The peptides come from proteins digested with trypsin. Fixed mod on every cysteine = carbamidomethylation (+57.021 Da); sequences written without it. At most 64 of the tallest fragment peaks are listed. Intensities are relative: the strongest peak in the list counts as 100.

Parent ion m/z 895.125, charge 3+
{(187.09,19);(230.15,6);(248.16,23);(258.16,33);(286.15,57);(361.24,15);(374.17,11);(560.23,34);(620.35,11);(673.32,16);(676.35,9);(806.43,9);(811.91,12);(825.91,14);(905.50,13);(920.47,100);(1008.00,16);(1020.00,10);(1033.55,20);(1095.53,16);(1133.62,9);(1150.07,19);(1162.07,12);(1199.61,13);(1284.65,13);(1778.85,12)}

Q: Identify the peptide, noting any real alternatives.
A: VWVNGIHVVEHEGGHLPFEADITK
How sure: 99%
Other contenders: -

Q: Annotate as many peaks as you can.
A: y8 920.47; b2 286.15; int PFEAD 560.23; a2 258.16; y2 248.16; y9 1033.55; y21++ 1150.07; y18++ 1008.00; int PFEADI 673.32; y3 361.24; b15++ 825.91; y22++ 1199.61; b8 905.50; y12 1284.65; b21++ 1162.07; int PFE 374.17; b7 806.43; b10 1133.62; y6 676.35; y2-H2O 230.15